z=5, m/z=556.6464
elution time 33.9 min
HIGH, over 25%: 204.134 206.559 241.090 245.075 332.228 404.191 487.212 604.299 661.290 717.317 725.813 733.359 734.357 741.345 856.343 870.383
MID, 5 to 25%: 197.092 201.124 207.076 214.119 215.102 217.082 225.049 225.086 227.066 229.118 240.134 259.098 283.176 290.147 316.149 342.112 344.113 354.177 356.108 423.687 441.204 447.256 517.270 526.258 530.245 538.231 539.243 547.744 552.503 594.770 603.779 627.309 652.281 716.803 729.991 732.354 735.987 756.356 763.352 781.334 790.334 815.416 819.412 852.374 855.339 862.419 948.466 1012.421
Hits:
  NGSLDSPGKQDTEEDEEEDEKDKGK, 90%
Modified residues: none | Chemical formula: C110H175N31O53 | Precursor mass error: +0.2 ppm | Share of listed intensity explained: 39% | Order not shown by the fragments: N1-D5, P7-T12, D19-K21, G24-K25
Peak labels: 204.134: y2, 241.090: b3-H2O, 283.176: int. PGK, 316.149: int. SLD, 332.228: y3, 354.177: b4-H2O, 441.204: y11+++, 447.256: y4, 487.212: b5, 526.258: int. PGKQD, 530.245: y9-H2O++, 594.770: y10-H2O++, 603.779: y10++, 627.309: int. PGKQDT, 652.281: y11-H2O++, 661.290: y11++, 716.803: y12-H2O++, 725.813: y12++, 735.987: y19+++, 781.334: y13-H2O++, 790.334: y13++, 819.412: y7, 948.466: y8

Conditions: The sample originates from Homo sapiens. The sample: strain: OVISE; material: cultured cells; genotype: ARID1A mutant with tet-inducible wild-type ARID1A; treatment: doxycycline (ARID1A induction); dose: 1 µg/ml; time: 96 h; medium: RPMI 1640 with 10% fetal calf serum. The proteins were cleaved with trypsin. The technique used to fragment the peptides was HCD.